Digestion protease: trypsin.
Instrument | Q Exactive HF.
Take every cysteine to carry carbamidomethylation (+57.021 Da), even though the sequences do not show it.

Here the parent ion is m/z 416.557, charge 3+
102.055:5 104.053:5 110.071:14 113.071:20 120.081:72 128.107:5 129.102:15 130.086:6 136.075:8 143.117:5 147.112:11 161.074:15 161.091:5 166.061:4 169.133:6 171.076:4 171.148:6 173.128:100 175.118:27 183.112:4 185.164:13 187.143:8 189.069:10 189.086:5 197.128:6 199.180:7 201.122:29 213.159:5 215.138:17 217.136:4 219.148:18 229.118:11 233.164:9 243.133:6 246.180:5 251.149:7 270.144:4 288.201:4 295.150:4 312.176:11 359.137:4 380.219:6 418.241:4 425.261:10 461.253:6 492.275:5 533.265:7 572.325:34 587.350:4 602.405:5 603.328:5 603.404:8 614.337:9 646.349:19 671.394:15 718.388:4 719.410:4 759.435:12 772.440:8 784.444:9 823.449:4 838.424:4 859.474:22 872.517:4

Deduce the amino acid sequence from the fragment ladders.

The precursor ion (m/z 416.557, charge 3+) has a neutral mass of 1246.649 Da.

y ladder from the C-terminus, baseline water + proton = 19.018:
y1 175.118: +156.100 = R
y2 312.176: +137.058 = H
y3 425.261: +113.085 = L/I
y4 572.325: +147.064 = F
y5 671.394: +99.069 = V
y6 772.440: +101.046 = T
y7 859.474: +87.034 = S
How far from the last y ion to MH+? 388.18 = a gap that this step does not resolve

Partial sequence: [gap 388.18]STVFLHR. L is written for L/I.

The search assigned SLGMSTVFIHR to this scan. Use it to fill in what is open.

388.18: SLGM, 388.178 by calculation
The peptide's calculated mass is 1246.649 Da.

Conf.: firm, 99%
Fragment assignments:
m/z 104.053: imm. M
m/z 110.071: imm. H
m/z 120.081: imm. F
m/z 161.074: internal GM-CO
m/z 161.091: internal ST-CO
m/z 171.076: internal ST-H2O
m/z 173.128: a2+
m/z 175.118: y1+
m/z 183.112: b2-H2O+
m/z 189.069: internal GM
m/z 189.086: internal ST
m/z 201.122: b2+
m/z 251.149: internal IH
m/z 295.150: y2-NH3+
m/z 312.176: y2+
m/z 425.261: y3+
m/z 572.325: y4+
m/z 671.394: y5+
m/z 772.440: y6+
m/z 859.474: y7+